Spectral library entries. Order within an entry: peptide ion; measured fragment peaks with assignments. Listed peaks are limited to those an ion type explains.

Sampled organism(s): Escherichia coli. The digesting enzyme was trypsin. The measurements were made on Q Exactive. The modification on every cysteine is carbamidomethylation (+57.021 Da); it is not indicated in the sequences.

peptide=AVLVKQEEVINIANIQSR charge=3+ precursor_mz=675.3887
(1223.6976, 0.07)[b11]  (1109.6570, 0.09)[b10]  (1028.5867, 0.11)[y9]  (1011.5596, 0.05)[y9-NH3]  (996.5721, 0.36)[b9]
(979.5543, 0.03)[b9-NH3]  (978.5609, 0.03)[b9-H2O]  (915.5015, 0.49)[y8]  (897.5042, 0.33)[b8]  (801.4582, 0.27)[y7]
(768.4614, 0.03)[b7]  (688.3738, 1.00)[y6]  (671.3486, 0.06)[y6-NH3]  (668.8964, 0.03)[b12^2]  (617.3365, 0.43)[y5]
(612.3551, 0.03)[b11^2]  (555.3307, 0.03)[b10^2]  (515.2455, 0.08)[int(KQEE)]  (503.2931, 0.08)[y4]  (498.7899, 0.06)[b9^2]
(486.2188, 0.03)[int(QEEV)]  (449.2559, 0.07)[b8^2]  (390.2100, 0.09)[y3]  (383.2650, 0.07)[b4]  (355.2690, 0.03)[a4]
(341.2172, 0.03)[int(INI)]  (299.1712, 0.03)[int(NIA)]  (284.1970, 0.14)[b3]  (262.1508, 0.06)[y2]  (228.1340, 0.15)[int(IN)]
(200.1394, 0.13)[int(IN-CO)]  (186.0872, 0.04)[int(AN)]  (175.1187, 0.07)[y1]  (171.1127, 0.17)[b2]  (143.1179, 0.13)[a2]
Confidence: 99%

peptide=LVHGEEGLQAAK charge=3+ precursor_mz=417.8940
(835.4290, 0.22)[b8]  (722.3464, 0.59)[b7]  (704.3359, 0.25)[b7-H2O]  (665.3254, 0.10)[b6]  (587.3515, 0.23)[y6]
(536.2828, 0.36)[b5]  (530.3302, 0.10)[y5]  (520.2615, 0.12)[y10^2]  (423.1978, 0.10)[int(VHGE)]  (407.2407, 0.12)[b4]
(400.2191, 0.89)[y4-NH3]  (399.2354, 0.44)[y4-H2O]  (350.2181, 0.36)[b3]  (332.2082, 0.12)[b3-H2O]  (324.1301, 0.26)[int(HGE)]
(306.1200, 0.13)[int(HGE-H2O)]  (299.1714, 0.14)[int(GLQ)]  (294.1556, 0.12)[int(VHG)]  (289.1868, 0.85)[y3]  (271.1401, 0.26)[int(QAA)]
(237.1347, 0.31)[int(VH)]  (218.1499, 0.74)[y2]  (209.1396, 0.13)[int(VH-CO)]  (209.1267, 0.08)[y4^2]  (200.1394, 0.18)[y2-H2O]
(200.1029, 0.13)[int(QA)]  (195.0876, 0.38)[int(HG)]  (187.0715, 0.15)[int(GE)]  (185.1650, 0.15)[a2]  (172.1079, 0.13)[int(QA-CO)]
(171.1128, 0.22)[int(GL)]  (159.0763, 0.07)[int(GE-CO)]  (147.1128, 1.00)[y1]  (143.1181, 0.29)[int(GL-CO)]  (130.0863, 0.70)[y1-NH3]
(129.1023, 0.84)[y1-H2O]  (110.0716, 0.96)[H immonium]  (102.0554, 0.32)[E immonium]  (101.0714, 0.28)[Q immonium]
Confidence: 99%